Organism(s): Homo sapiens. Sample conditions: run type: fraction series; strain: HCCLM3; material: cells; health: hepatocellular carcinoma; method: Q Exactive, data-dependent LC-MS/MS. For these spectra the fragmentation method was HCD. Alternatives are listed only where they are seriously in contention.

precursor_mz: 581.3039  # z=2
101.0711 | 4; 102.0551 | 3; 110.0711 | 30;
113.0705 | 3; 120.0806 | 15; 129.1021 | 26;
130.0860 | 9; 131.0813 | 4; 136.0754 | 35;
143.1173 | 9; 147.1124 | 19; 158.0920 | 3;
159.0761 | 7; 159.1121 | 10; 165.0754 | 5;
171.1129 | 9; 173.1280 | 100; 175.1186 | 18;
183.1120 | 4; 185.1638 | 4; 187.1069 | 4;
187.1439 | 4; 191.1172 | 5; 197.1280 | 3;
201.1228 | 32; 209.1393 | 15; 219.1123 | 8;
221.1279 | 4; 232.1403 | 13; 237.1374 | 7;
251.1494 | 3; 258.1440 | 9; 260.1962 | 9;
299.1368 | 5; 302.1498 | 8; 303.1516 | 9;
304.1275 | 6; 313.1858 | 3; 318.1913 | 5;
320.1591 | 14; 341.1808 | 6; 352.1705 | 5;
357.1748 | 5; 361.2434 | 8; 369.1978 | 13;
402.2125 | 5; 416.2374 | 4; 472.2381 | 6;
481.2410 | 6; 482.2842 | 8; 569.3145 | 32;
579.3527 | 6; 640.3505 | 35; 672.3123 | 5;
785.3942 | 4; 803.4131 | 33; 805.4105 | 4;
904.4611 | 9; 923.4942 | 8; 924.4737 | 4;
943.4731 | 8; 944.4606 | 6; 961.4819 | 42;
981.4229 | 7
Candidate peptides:
- SLGTYASLHGR	99%
Modifications: none; Calculated mass: 1160.5938 Da; Bond coverage: 9 of 10; Measured neutral mass: 1160.593 Da; Residues the ladder does not order: S1-L2
Annotation: 110.0711 = H immonium | 131.0813 = internal GT-CO | 136.0754 = Y immonium | 143.1173 = internal LG-CO | 158.0920 = y1-NH3 | 159.0761 = internal GT | 171.1129 = internal LG | 173.1280 = a2 | 175.1186 = y1 | 183.1120 = b2-H2O | 201.1228 = b2 | 232.1403 = y2 | 251.1494 = internal LH | 258.1440 = b3 | 341.1808 = b4-H2O | 352.1705 = y3-NH3 | 369.1978 = y3 | 402.2125 = y7++ | 472.2381 = y9-H2O++ | 481.2410 = y9++ | 482.2842 = y4 | 569.3145 = y5 | 640.3505 = y6 | 803.4131 = y7 | 904.4611 = y8 | 943.4731 = y9-H2O | 944.4606 = y9-NH3 | 961.4819 = y9